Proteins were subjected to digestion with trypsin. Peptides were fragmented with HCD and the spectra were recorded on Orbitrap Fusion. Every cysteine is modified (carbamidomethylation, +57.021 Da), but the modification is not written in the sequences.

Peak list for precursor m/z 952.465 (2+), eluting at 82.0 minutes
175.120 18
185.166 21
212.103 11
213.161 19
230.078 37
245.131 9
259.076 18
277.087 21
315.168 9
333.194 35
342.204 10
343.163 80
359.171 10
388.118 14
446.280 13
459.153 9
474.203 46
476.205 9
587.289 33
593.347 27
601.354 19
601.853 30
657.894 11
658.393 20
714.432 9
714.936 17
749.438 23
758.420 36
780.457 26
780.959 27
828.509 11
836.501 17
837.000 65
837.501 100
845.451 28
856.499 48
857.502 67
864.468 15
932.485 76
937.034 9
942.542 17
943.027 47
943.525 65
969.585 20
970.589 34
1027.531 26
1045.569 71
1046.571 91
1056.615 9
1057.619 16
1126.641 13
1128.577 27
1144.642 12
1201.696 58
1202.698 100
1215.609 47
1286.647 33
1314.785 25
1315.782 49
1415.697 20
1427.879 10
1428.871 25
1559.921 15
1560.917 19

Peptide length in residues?
16 residues.

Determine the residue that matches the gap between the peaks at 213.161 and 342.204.
The residue mass of glutamate (E) is 129.043, which matches the gap of 129.043.

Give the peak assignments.
- y2 +WK, 333.19
- y3 +I, 446.28
- y4 +F, 593.35
- y6 +GV, 749.44
- y7 +D, 864.47
- y8 +Y, 1027.53
- y9 +T, 1128.58
- y10 +S, 1215.61
- y11 +A, 1286.65
- y12 +E, 1415.70
- b2 +VL, 213.16
- b3 +E, 342.20
- a2, 185.17

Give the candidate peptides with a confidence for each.
VLEM[Oxidation]EASTYDGVFIWK
Confidence: 0.99

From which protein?
TNF receptor-associated factor 2 (TRAF2, Q12933), residues 342 to 357.

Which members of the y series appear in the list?
y2, y3, y4, y6, y7, y8, y9, y10, y11 and y12.

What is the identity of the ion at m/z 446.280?
The peak at m/z 446.280 comes from y3, that is, the last 3 residues (IWK), charge 1+.

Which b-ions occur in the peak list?
b2 and b3.